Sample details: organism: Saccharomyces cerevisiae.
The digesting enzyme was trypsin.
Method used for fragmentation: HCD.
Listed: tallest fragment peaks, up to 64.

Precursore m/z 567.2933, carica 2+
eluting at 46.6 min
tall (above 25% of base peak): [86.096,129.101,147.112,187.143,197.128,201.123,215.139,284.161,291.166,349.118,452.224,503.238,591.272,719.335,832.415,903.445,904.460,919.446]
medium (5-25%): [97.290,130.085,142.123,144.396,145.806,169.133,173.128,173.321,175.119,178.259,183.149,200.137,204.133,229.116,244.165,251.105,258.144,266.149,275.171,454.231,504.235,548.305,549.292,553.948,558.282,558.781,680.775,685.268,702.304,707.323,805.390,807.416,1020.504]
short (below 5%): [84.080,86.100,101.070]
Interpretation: LTSLQSNDQK - 99%
Modified residues: none; Elemental formula: C46H80N14O19; Error: -0.3 ppm; Bond coverage: 7 of 9; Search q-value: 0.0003; Measured neutral mass: 1132.572 Da; Order not shown by the fragments: L1-T2, N7-D8
Assignments: 919.446: y8, 591.272: y5, 187.143: a2, 719.335: y6, 201.123: internal SL, 215.139: b2, 197.128: b2-H2O, 284.161: b3-H2O, 129.101: y1-H2O, 832.415: y7, 86.096: Imm-L/I, 147.112: y1, 173.128: internal SL-CO, 702.304: y6-NH3, 258.144: y2-NH3, 558.781: p-NH3^2+, 275.171: y2, 504.235: y4, 558.282: p-H2O^2+, 130.085: y1-NH3, 101.070: Imm-Q, 84.080: Imm-K-NH3